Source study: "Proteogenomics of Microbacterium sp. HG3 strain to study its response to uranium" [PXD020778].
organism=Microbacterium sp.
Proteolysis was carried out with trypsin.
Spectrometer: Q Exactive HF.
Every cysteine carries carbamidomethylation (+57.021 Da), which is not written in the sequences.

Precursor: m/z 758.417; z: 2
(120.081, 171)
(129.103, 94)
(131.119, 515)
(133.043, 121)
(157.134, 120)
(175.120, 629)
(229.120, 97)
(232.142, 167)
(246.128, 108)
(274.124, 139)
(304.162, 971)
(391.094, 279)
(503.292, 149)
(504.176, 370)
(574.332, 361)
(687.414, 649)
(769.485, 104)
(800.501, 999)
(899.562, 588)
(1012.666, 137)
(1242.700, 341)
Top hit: LCDDLVILAGGTIR - good, 85%; LCDDLVIIAGGTIR - speculative, 10%
I/L variants: identical fragment masses.
Modifications: only the fixed ones
Formula: C65H114N18O21S
Explained intensity: 70%
Bond coverage: 8 of 13
Observed mass: 1514.819 Da
Fragment assignments for the first candidate: 133.04 imm. C(cam), 175.12 y1, 229.12 int DL, 246.13 a2, 274.12 b2, 391.09 int CDD, 503.29 y5, 504.18 b4, 574.33 y6, 687.41 y7, 800.50 y8, 899.56 y9, 1012.67 y10, 1242.70 y12